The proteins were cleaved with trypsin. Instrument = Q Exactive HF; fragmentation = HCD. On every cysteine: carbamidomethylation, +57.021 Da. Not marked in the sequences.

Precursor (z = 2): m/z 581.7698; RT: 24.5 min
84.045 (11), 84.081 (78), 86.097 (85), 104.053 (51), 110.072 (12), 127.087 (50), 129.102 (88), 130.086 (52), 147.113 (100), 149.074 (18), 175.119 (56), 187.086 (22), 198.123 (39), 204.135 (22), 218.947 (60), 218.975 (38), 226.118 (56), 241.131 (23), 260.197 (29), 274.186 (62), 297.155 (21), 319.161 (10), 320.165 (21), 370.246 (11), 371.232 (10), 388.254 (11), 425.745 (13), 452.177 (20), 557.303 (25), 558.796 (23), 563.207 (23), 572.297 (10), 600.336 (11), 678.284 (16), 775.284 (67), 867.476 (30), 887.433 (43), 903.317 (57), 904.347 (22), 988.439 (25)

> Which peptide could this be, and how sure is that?
MCDRPDQLK, confident, 98%

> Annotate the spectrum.
Q-NH3 immonium	84.045
K-NH3 immonium	84.081
L/I immonium	86.097
M immonium	104.053
y1-H2O	129.102
y1-NH3	130.086
y1	147.113
y2	260.197
y3-H2O	370.246
y3-NH3	371.232
y3	388.254
b7++	452.177
b4	563.207
y5	600.336
b6	775.284

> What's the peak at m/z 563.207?
The peak at m/z 563.207 is the ion b4, which here means the first 4 residues (MCDR), charge 1+.

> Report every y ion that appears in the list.
y1, y2, y3 and y5.

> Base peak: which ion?
Ion: y1. m/z: 147.113. Corresponds to the last residue (K), charge 1+.

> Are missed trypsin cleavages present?
None were missed.